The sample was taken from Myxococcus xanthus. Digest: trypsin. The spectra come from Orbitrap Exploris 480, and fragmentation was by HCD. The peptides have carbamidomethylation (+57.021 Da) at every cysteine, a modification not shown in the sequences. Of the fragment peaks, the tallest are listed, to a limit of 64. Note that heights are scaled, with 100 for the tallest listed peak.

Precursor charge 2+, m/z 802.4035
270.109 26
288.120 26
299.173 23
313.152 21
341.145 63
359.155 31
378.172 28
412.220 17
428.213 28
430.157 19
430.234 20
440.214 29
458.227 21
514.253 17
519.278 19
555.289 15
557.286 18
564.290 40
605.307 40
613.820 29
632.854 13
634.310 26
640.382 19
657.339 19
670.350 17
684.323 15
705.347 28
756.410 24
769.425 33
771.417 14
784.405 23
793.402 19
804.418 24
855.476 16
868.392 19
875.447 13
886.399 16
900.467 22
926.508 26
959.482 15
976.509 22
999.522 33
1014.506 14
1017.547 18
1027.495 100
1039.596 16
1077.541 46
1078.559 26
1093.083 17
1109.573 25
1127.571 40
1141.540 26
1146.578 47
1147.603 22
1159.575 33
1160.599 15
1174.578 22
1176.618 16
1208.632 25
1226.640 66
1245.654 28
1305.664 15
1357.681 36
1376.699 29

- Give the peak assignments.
  270.109 is b3-H2O+; 288.120 is b3+; 341.145 is b4-H2O+; 359.155 is b4+; 378.172 is y3+; 430.234 is a5+; 440.214 is b5-H2O+; 458.227 is b5+; 555.289 is b11-H2O++; 564.290 is b11++; 605.307 is b12-NH3++; 613.820 is b12++; 793.402 is prec-H2O++; 868.392 is b9-H2O+; 886.399 is b9+; 999.522 is y9-H2O+; 1017.547 is y9+; 1109.573 is b11-H2O+; 1127.571 is b11+; 1146.578 is y10+; 1208.632 is b12-H2O+; 1226.640 is b12+; 1245.654 is y11+; 1357.681 is b13+

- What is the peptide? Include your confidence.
  EGTAVENNAKLVMVE, secure, 99%